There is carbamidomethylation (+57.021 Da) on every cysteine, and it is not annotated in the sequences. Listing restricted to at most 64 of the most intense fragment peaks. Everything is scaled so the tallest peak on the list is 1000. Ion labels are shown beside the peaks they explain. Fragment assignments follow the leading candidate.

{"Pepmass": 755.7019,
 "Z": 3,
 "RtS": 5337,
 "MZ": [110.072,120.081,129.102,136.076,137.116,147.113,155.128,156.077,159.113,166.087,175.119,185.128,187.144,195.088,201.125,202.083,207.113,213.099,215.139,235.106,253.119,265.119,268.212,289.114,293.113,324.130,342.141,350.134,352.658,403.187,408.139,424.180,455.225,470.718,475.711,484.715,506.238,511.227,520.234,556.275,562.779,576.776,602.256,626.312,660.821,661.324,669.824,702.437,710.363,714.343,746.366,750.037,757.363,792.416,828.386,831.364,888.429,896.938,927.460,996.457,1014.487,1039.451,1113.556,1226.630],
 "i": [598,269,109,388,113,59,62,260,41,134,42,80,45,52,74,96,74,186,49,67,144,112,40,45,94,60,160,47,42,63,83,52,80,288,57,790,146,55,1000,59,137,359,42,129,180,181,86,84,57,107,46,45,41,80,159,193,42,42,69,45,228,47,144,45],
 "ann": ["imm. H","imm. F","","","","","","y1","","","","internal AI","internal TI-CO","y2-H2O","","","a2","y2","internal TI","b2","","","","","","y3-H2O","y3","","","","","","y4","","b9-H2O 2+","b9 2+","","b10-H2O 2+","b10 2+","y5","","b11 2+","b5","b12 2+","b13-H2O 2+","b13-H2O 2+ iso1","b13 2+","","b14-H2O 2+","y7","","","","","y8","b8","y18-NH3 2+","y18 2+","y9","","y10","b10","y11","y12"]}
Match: FSTHESAAHAIVSVNGTTIEGH
Probability: 0.99
Mods: none
Elemental formula: C97H149N29O34
Calculated mass: 2264.0822 Da
Protein match: Nucleolysin TIAR (TIAL1, Q01085)
Residues: 247-268
Precursor neutral mass: 2264.084 Da
Residues the ladder does not order: F1-S2, T3-H4, S6-A8, G16-T17

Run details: The sample derives from Homo sapiens. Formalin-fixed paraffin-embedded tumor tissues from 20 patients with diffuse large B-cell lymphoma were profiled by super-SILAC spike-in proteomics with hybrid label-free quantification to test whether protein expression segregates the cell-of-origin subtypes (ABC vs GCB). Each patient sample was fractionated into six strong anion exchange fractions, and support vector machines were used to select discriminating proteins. Sample conditions: material: formalin-fixed paraffin-embedded tumor tissue; clinical group: diffuse large B-cell lymphoma; mixed: patient tumor and super-SILAC cell line standard; extract: tryptic peptides, strong anion exchange fractionation. Which fragmentation method? HCD.